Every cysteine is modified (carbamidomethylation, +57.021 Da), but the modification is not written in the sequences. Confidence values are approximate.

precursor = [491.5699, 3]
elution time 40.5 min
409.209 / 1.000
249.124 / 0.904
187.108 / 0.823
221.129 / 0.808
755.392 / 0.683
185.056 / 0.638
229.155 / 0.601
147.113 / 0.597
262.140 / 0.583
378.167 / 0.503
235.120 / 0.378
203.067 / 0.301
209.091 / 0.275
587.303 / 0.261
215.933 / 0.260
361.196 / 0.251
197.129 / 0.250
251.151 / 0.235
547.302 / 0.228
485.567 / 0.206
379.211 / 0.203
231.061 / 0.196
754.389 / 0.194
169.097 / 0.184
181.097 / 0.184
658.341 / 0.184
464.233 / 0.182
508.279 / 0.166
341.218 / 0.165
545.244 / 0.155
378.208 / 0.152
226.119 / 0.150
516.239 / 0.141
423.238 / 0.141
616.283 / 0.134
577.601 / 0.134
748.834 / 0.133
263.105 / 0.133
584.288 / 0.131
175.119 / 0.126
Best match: QLAEM(+15.99)EAHWVSR
Estimated confidence: 90%
Mods: oxidation on M5
Share of listed intensity explained: 13%
Cleavages seen: 5 of 11
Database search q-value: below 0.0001
Protein match: GTPase, IMAP family member 4 (GIMAP4, A0AAF6DMA5)
Location: 317-328
Taxon: Bos taurus
Order taken from the database: Q1-L2, A3-E4, M5-E6, A7-H8, W9-S11
Ions assigned: y1+ 175.119, y6++ 378.208, precursor-H2O+++ 485.567, y8++ 516.239, y4+ 547.302, y10++ 616.283, y6+ 755.392

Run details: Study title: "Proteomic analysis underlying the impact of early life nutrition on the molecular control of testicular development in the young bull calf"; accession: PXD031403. The biological material was derived from Bos taurus. Recorded for this sample: material: testes parenchyma. Cleaved with trypsin. Spectra from Q Exactive, fragmentation method HCD.